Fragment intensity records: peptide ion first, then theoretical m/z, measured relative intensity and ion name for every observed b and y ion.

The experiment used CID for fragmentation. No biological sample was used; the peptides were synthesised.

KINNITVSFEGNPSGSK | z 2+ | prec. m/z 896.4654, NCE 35
[291.166,0.020] "y3"
[356.229,0.020] "b3"
[378.198,0.020] "y4"
[470.272,0.020] "b4"
[475.251,0.320] "y5"
[554.767,0.020] "y11 2+"
[583.356,0.170] "b5"
[589.294,0.040] "y6"
[605.291,0.020] "y12 2+"
[646.315,0.280] "y7"
[659.344,0.020] "b12 2+"
[684.404,0.080] "b6"
[707.870,0.010] "b13 2+"
[718.854,0.020] "y14 2+"
[751.386,0.020] "b14 2+"
[775.358,0.170] "y8"
[783.472,0.290] "b7"
[823.413,0.040] "b16 2+"
[832.418,0.080] "y16 2+"
[870.504,0.080] "b8"
[922.427,0.200] "y9"
[1009.458,0.930] "y10"
[1017.573,0.070] "b9"
[1108.527,0.320] "y11"
[1146.615,0.140] "b10"
[1203.637,0.040] "b11"
[1209.575,1.000] "y12"
[1317.680,0.250] "b12"
[1322.659,0.130] "y13"
[1414.733,0.010] "b13"
[1436.702,0.060] "y14"
[1501.765,0.020] "b14"
[1550.745,0.160] "y15"
[1558.786,0.020] "b15"
[1645.818,0.020] "b16"
[1663.829,0.060] "y16"

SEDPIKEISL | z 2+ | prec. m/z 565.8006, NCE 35
[217.082,0.170] "b2"
[219.134,0.440] "y2"
[332.109,0.340] "b3"
[400.195,0.080] "b7 2+"
[429.162,0.010] "b4"
[456.737,0.060] "b8 2+"
[457.763,0.250] "y8 2+"
[461.261,0.040] "y4"
[500.253,0.350] "b9 2+"
[522.285,0.010] "y9 2+"
[542.246,0.160] "b5"
[589.356,0.090] "y5"
[670.341,0.040] "b6"
[702.440,0.020] "y6"
[799.492,0.600] "y7"
[912.467,1.000] "b8"
[914.519,0.370] "y8"
[999.499,0.310] "b9"

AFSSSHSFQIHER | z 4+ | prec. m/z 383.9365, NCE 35
[219.113,0.070] "b2"
[410.528,0.030] "b11 3+"
[415.219,0.040] "y6 2+"
[438.878,1.000] "y11 3+"
[458.735,0.020] "y7 2+"
[487.901,0.120] "y12 3+"